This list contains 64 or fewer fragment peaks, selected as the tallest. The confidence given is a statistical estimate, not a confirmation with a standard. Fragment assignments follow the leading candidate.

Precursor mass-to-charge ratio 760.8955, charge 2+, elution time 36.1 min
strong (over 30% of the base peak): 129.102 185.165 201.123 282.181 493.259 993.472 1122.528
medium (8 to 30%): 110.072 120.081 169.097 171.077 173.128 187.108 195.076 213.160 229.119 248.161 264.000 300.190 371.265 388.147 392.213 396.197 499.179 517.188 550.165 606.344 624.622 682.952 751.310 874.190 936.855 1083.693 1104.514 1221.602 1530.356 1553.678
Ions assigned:
248.161 → y2+
392.213 → y4+
493.259 → y5+
606.344 → y6+
993.472 → y10+
1122.528 → y11+
1221.602 → y12+
187.108 → b2+
300.190 → b3+
129.102 → y1-H2O+
1104.514 → y11-H2O+
169.097 → b2-H2O+
282.181 → b3-H2O+
173.128 → internal SL-CO
185.165 → internal LV-CO
201.123 → internal SL
213.160 → internal LV
229.119 → internal VE
388.147 → internal EGSN
Rank 1: VSLVEGSNEITGSTK (confidence 99%)
PTMs: none; Chemical formula: C63H109N17O26; Calculated monoisotopic mass: 1519.7730 Da; Share of listed intensity explained: 73%; Protein match: Matrix extracellular phosphoglycoprotein (Mepe, Q9ES02); Protein positions: 253-267; Specificity: one end was not made by the enzyme

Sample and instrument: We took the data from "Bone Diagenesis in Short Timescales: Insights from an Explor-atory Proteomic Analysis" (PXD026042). In terms of species, the sample is from Rattus rattus. Bone decalcified in 10% formic acid; the insoluble pellet was extracted with guanidine hydrochloride, buffer-exchanged, reduced, alkylated, trypsin-digested and C18-desalted; nanoLC-MS/MS on a Q Exactive Plus with a top-10 DDA method. Sample details: material: limb bone; extract: acid-insoluble guanidine hydrochloride extract. Digestion protease: trypsin.